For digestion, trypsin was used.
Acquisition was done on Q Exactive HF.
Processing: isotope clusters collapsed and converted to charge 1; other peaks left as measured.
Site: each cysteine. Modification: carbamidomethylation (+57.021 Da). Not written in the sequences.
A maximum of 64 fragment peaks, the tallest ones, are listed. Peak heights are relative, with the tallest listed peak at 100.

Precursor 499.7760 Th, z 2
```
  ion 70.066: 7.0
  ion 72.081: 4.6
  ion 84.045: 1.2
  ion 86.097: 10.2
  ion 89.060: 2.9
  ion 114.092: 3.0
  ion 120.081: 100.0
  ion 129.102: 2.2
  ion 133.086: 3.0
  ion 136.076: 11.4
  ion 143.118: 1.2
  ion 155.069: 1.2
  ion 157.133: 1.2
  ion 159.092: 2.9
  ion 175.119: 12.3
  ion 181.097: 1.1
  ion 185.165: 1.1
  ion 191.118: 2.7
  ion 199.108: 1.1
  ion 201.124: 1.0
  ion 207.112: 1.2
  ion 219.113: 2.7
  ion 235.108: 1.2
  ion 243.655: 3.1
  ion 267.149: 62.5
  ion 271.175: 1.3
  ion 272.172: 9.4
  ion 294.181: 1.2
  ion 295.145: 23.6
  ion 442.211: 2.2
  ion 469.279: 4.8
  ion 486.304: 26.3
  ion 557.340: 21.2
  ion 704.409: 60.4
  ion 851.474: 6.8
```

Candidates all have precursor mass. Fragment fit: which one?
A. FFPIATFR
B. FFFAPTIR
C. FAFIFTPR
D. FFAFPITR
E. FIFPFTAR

Choice B, FFFAPTIR.

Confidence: confident
Fragment ions: 175.119 y1, 486.304 y4, 243.655 y4²⁺, 557.340 y5, 704.409 y6, 851.474 y7, 295.145 b2, 442.211 b3, 271.175 y2-NH3, 469.279 y4-NH3, 267.149 a2, 181.097 internal PT-H2O, 191.118 internal FA-CO, 199.108 internal PT, 219.113 internal FA, 70.066 imm P, 86.097 imm L/I, 120.081 imm F